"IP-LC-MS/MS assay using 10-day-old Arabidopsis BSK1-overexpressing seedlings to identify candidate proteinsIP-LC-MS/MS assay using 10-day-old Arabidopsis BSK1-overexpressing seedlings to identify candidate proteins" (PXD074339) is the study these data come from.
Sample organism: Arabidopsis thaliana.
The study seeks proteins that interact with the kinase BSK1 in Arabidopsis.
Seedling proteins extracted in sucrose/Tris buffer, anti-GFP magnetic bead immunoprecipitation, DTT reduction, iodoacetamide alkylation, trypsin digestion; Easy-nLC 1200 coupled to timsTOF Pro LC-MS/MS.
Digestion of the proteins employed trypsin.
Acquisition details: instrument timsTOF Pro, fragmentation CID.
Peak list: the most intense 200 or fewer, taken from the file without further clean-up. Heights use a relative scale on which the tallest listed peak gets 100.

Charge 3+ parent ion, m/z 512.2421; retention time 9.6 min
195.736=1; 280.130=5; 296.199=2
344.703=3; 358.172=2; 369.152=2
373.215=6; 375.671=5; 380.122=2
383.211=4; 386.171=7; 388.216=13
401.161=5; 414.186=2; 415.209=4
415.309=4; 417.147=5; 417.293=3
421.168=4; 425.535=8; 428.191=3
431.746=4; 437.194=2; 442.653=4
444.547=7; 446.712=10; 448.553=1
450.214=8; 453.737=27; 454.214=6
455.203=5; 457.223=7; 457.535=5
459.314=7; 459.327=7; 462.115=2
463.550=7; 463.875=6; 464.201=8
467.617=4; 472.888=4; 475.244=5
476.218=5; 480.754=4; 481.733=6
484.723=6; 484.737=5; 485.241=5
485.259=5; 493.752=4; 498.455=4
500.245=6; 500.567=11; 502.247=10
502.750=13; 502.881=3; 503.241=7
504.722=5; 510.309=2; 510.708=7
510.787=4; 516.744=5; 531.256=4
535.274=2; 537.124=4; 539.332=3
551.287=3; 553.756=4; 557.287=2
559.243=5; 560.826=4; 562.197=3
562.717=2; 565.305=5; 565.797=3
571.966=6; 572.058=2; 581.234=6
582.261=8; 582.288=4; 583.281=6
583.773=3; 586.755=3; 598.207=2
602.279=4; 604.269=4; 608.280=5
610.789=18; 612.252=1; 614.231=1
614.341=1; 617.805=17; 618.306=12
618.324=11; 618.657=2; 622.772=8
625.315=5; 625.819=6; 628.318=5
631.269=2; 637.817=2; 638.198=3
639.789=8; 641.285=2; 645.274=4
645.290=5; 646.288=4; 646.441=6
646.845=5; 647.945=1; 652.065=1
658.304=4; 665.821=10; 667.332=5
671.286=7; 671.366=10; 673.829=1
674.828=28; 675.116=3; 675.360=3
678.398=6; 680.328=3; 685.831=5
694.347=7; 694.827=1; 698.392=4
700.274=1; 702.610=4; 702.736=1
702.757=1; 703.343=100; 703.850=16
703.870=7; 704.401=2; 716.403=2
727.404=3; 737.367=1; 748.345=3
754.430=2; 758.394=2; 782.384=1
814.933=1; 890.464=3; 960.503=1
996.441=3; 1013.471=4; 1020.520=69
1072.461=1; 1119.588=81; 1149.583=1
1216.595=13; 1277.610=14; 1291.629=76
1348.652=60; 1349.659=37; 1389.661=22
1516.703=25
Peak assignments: y(6)²⁺ = 344.703; internal GDVN = 386.171; y(7)²⁺ = 388.216; y(8)²⁺ = 453.737; y(3) = 459.314; y(9)-NH3²⁺ = 502.247; y(10)-H2O²⁺ = 551.287; y(5)-NH3 = 614.341; y(11)²⁺ = 617.805; y(11)²⁺+i = 618.306; y(12)-NH3²⁺ = 637.817; y(13)-H2O²⁺ = 665.821; y(6)-NH3 = 671.366; y(13)²⁺ = 674.828; y(14)-H2O²⁺ = 694.347; y(14)-NH3²⁺ = 694.827; y(14)²⁺ = 703.343; y(14)²⁺+i = 703.850; y(7)-NH3 = 758.394; y(9) = 1020.520; y(10) = 1119.588; y(11)-H2O = 1216.595; y(12) = 1291.629; y(13) = 1348.652; y(13)+i = 1349.659
ID: [Acetyl]-SGGGDVNMSGGDRRK - firm
Formula: C58H99N23O24S | Precursor error: +5.9 ppm | Bonds covered: 10 of 14 | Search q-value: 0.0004 | Residues whose order the peaks leave open: G10-D12, R13-K15